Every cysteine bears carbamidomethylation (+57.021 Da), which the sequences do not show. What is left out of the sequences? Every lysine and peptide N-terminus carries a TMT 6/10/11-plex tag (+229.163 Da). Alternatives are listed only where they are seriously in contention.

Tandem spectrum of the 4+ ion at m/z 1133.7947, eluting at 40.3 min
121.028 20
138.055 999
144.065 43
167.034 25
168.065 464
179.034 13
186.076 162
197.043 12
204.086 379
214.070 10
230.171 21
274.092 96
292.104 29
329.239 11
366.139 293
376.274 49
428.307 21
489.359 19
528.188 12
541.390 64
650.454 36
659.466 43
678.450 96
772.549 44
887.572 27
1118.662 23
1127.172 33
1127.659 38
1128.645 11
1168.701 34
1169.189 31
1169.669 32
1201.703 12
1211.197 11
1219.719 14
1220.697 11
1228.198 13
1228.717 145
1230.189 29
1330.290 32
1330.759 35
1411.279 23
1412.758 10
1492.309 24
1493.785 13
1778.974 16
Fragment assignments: 138.055 (HexNAc fragment oxonium), 168.065 (HexNAc-2H2O oxonium), 204.086 (HexNAc oxonium), 366.139 (HexHexNAc oxonium), 186.076 (HexNAc-H2O oxonium), 1228.717 (Y1++), 274.092 (NeuAc-H2O oxonium), 678.450 (b4), 541.390 (b3), 376.274 (y1), 772.549 (y5), 659.466 (y4), 144.065 (HexNAc fragment oxonium), 650.454 (a4), 1127.172 (Y0++), 292.104 (NeuAc oxonium), 887.572 (y6), 1492.309 (Y4++), 1411.279 (Y3++), 428.307 (b2), 230.171 (tag ion), 489.359 (y2), 528.188 (Hex2HexNAc oxonium), 329.239 (b1)
Putative IDs:
- VVLHPN[Glycan:HexNAc5Hex6NeuAc1]YSQVDIGLIK 90%
Modifications: an N-glycan of composition HexNAc5Hex6NeuAc1 on N6
Elemental formula: C186[13C]8H317N29[15N]2O90
Precursor mass error: +2.3 ppm
Matched intensity: 88%
Bond coverage: 9 of 15
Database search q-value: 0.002
Protein: Haptoglobin (HP, P00738)
Position in protein: 236-251
Observed mass: 4531.150 Da
Order not shown by the fragments: P5-V10, G13-L14

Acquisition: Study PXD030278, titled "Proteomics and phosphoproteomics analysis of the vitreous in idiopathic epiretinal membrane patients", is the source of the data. In terms of species, the sample is from Homo sapiens. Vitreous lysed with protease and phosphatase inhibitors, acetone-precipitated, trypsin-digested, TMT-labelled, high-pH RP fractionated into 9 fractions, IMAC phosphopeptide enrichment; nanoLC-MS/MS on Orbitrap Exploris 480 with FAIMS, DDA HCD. Sample details: material: vitreous humor. Protease used: trypsin. Spectra from Orbitrap Exploris 480, fragmentation method HCD.